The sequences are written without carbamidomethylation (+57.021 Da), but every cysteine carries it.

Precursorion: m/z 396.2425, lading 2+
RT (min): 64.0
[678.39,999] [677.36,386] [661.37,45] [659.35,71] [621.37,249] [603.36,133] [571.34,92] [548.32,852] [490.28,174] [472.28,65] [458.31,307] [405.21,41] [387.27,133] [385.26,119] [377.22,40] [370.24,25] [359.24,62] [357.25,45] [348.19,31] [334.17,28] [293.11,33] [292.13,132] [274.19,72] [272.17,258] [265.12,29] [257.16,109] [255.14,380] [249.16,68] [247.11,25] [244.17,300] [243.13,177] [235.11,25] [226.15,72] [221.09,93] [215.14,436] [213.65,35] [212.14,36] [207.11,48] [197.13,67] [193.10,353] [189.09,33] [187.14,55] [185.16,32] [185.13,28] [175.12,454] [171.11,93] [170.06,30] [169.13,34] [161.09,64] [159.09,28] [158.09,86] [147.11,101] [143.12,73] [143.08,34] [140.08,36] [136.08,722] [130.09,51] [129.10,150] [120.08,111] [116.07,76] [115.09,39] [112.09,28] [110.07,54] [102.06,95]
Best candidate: IGYAIVR
Match probability: 0.99
Formula: C37H62N10O9
Calculated mass: 790.4701 Da
Matched intensity: 40%
Backbone bonds with an ion: 6 of 6
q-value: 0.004
Neutral mass: 790.470 Da
Cleavage: one end was not made by the enzyme
Assigned peaks: 112.09 = Imm-R-NH3, 136.08 = Imm-Y, 143.12 = a2, 158.09 = y1-NH3, 171.11 = b2, 175.12 = y1, 257.16 = y2-NH3, 274.19 = y2, 292.13 = internal-GYA, 334.17 = b3, 348.19 = internal-YAI, 370.24 = y3-NH3, 377.22 = a4, 387.27 = y3, 405.21 = b4, 458.31 = y4, 621.37 = y5, 661.37 = y6-NH3, 678.39 = y6

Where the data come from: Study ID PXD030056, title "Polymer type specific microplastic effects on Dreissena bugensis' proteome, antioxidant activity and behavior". Source species: Dreissena rostriformis bugensis. Experimental condition: material: digestive gland. Enzymatic digestion was performed using trypsin. Instrument of acquisition: Q Exactive HF-X.